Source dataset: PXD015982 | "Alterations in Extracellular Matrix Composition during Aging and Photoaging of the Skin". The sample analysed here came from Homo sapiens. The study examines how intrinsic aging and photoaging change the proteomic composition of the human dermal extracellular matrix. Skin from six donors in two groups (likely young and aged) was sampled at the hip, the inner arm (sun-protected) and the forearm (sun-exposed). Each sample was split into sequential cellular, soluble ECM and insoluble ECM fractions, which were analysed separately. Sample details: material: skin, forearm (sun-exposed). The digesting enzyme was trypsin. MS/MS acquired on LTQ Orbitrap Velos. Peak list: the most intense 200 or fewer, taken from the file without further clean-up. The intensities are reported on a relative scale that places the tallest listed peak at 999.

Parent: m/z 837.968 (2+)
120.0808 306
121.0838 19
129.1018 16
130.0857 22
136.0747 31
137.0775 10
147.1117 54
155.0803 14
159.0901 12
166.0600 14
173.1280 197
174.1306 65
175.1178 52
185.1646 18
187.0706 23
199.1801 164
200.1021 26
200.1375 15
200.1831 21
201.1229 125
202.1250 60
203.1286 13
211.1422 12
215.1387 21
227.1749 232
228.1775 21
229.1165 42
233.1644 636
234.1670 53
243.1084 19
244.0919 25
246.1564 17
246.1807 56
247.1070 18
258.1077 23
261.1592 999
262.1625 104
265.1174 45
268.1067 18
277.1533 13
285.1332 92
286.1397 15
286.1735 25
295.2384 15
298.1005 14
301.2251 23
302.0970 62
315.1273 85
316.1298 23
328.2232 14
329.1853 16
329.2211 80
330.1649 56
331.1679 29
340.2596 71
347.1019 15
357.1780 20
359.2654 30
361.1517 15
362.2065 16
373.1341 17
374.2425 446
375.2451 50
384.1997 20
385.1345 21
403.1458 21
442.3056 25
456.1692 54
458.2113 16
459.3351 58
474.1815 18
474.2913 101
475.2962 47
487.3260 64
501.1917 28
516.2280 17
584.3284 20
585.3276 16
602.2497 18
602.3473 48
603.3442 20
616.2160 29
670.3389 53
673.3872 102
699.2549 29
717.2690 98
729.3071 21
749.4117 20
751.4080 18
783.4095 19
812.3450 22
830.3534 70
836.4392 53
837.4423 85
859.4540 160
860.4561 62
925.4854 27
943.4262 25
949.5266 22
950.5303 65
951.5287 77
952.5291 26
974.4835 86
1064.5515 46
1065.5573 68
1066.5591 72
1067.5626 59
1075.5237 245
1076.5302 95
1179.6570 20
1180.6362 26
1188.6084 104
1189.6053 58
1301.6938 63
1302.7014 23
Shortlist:
  FLILITDGEAQDIVK, near certain
Calculated mass: 1673.9240 Da
Share of listed intensity explained: 70%
Bonds covered: 12 of 14
From protein: Collagen alpha-6(VI) chain (COL6A6, A6NMZ7)
Residues whose order the peaks leave open: F1-L2, G8-E9
Ions assigned:
m/z 120.0808: imm(F)
m/z 121.0838: imm(F) isotope
m/z 129.1018: y1-H2O
m/z 130.0857: y1-NH3
m/z 147.1117: y1
m/z 187.0706: internal-GE
m/z 199.1801: internal-LI-CO
m/z 200.1021: internal-AQ
m/z 200.1831: internal-LI-CO isotope
m/z 201.1229: internal-DI-CO
m/z 215.1387: internal-IT
m/z 227.1749: internal-LI
m/z 228.1775: internal-LI isotope
m/z 229.1165: internal-DI
m/z 233.1644: a2
m/z 234.1670: a2 isotope
m/z 244.0919: internal-QD
m/z 246.1807: y2
m/z 258.1077: internal-GEA
m/z 261.1592: b2
m/z 262.1625: b2 isotope
m/z 302.0970: internal-DGE
m/z 315.1273: internal-AQD
m/z 316.1298: internal-AQD isotope
m/z 328.2232: internal-LIT
m/z 330.1649: internal-ITD
m/z 331.1679: internal-ITD isotope
m/z 340.2596: internal-LIL
m/z 357.1780: internal-QDI
m/z 359.2654: y3
m/z 373.1341: internal-DGEA
m/z 374.2425: b3
m/z 375.2451: b3 isotope
m/z 403.1458: internal-TDGE
m/z 459.3351: a4
m/z 474.2913: y4
m/z 475.2962: y4 isotope
m/z 487.3260: b4
m/z 602.3473: y5
m/z 673.3872: y6
m/z 859.4540: y8
m/z 860.4561: y8 isotope
m/z 974.4835: y9
m/z 1075.5237: y10
m/z 1076.5302: y10 isotope
m/z 1188.6084: y11
m/z 1189.6053: y11 isotope
m/z 1301.6938: y12
m/z 1302.7014: y12 isotope